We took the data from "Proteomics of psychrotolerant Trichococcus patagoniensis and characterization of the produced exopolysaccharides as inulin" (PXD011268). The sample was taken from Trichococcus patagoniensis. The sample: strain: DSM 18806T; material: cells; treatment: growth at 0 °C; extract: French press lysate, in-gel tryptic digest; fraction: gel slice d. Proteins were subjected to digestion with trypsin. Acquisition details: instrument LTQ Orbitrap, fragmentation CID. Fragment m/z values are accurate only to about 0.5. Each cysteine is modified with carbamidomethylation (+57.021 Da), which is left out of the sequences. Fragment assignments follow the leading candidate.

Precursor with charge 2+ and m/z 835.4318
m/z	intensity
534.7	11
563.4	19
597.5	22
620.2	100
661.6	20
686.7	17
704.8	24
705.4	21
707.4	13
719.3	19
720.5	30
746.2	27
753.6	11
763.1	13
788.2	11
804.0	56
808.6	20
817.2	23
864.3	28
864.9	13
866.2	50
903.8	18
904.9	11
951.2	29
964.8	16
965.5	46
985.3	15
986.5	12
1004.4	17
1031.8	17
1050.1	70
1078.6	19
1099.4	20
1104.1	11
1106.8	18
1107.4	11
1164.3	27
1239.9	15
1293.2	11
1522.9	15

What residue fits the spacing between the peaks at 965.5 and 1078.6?
The observed gap, 113.1, agrees with the residue mass of leucine or isoleucine (L/I), 113.1.

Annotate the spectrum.
y5 = 563.4, y6 = 620.2, y7 = 719.3, y8 = 866.2, y9 = 965.5, y10 = 1078.6, b6 = 705.4, b10 = 1107.4

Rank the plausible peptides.
VTFDEIVFVGGEETK 0.99

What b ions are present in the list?
b6 and b10.

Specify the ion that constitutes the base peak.
m/z 620.2 is y6: the last 6 residues (GGEETK), charge 1+.